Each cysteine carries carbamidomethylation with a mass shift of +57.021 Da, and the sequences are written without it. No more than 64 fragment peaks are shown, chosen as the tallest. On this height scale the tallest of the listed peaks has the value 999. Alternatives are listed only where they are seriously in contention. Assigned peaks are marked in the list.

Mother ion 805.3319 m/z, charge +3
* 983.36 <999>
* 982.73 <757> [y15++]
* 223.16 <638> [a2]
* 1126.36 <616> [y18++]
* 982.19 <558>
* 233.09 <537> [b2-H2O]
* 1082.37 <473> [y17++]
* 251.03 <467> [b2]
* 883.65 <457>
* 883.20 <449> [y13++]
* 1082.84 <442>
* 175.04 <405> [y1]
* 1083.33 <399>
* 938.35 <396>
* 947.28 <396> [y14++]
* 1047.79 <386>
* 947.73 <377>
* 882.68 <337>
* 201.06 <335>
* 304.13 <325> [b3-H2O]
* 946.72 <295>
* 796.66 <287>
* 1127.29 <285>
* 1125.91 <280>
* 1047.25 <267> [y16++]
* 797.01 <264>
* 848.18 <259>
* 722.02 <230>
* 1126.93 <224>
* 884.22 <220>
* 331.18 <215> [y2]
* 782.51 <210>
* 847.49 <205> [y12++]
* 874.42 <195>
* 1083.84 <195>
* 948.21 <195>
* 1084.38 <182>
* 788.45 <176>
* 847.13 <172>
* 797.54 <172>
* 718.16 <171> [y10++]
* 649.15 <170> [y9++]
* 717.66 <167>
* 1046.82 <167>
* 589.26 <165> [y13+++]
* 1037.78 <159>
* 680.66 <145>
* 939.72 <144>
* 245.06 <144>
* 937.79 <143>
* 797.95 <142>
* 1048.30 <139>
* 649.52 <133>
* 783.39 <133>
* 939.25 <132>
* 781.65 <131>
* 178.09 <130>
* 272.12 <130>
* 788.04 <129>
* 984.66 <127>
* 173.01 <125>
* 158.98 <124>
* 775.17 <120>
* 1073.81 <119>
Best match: YSAEAQAMQHQCTCCQERR, probability 99%
Mods: only the fixed ones | Elemental formula: C93H148N34O34S4 | Monoisotopic mass: 2412.9780 Da | Precursor error: -1.7 ppm | Share of listed intensity explained: 35% | Protein: Mucin-5B (MUC5B, Q9HC84) | Position in protein: 5691-5709 | Precursor neutral mass: 2412.974 Da | Order taken from the database: M8-Q9, Q11-E17

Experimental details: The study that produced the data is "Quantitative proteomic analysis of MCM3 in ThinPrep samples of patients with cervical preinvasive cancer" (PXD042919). Sampled organism(s): Homo sapiens. Digestion enzyme: trypsin. Expect fragment mass errors of up to 0.5 m/z.